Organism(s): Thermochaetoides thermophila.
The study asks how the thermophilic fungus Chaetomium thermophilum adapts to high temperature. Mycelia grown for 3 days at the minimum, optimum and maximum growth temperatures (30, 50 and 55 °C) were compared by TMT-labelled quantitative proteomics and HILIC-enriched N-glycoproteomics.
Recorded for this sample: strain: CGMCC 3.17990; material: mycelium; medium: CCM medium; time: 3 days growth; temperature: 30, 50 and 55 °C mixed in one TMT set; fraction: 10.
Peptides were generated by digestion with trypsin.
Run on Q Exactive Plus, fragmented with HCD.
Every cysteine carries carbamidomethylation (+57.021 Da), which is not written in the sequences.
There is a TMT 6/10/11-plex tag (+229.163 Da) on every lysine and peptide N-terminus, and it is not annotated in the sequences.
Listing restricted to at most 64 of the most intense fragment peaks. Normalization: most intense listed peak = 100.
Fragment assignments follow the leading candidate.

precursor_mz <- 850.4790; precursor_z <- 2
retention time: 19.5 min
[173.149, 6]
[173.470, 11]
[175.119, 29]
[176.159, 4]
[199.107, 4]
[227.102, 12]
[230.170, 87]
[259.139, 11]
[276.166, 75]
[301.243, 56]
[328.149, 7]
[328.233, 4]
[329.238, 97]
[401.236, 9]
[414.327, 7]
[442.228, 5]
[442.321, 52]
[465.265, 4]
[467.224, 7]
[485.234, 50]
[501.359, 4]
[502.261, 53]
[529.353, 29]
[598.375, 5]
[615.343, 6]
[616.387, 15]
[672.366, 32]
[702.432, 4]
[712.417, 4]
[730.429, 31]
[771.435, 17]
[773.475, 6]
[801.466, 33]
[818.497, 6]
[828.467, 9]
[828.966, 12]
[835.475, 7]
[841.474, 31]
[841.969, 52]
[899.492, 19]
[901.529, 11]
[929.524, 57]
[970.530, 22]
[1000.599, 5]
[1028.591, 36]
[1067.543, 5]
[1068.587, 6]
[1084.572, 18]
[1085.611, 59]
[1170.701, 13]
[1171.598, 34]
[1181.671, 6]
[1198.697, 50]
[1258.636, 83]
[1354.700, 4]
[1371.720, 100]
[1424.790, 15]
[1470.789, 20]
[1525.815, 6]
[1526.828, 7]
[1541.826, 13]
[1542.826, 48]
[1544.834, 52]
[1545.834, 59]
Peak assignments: 175.119 (y1) | 199.107 (int PE-CO) | 227.102 (int PE) | 230.170 (whole tag) | 259.139 (y2-NH3) | 276.166 (y2) | 301.243 (a1) | 328.149 (int PET) | 329.238 (b1) | 414.327 (a2) | 442.321 (b2) | 485.234 (y4-NH3) | 501.359 (a3) | 502.261 (y4) | 529.353 (b3) | 598.375 (b4-H2O) | 615.343 (y5) | 616.387 (b4) | 672.366 (y6) | 702.432 (a5) | 712.417 (b5-H2O) | 730.429 (b5) | 771.435 (y7) | 773.475 (a6) | 801.466 (b6) | 841.474 (prec-H2O²⁺) | 841.969 (prec-NH3²⁺) | 899.492 (y8) | 901.529 (a7) | 929.524 (b7) | 970.530 (y9) | 1000.599 (a8) | 1028.591 (b8) | 1067.543 (y10-NH3) | 1068.587 (b9-NH3) | 1084.572 (y10) | 1085.611 (b9) | 1170.701 (a10) | 1171.598 (y11) | 1181.671 (b10-NH3) | 1198.697 (b10) | 1258.636 (y12) | 1354.700 (y13-NH3) | 1371.720 (y13) | 1424.790 (b12)
Interpretation: VLSSNAQVGLPETR (secure)
Modifications: only the fixed ones | Formula: C70[13C]4H127N20[15N]O24 | Calculated monoisotopic mass: 1698.9467 Da | Precursor error: -1.9 ppm | Share of listed intensity explained: 82% | Backbone bonds with an ion: 12 of 13 | Protein match: Uncharacterized protein (CTHT_0018780, G0S2X0) | Residues: 198-211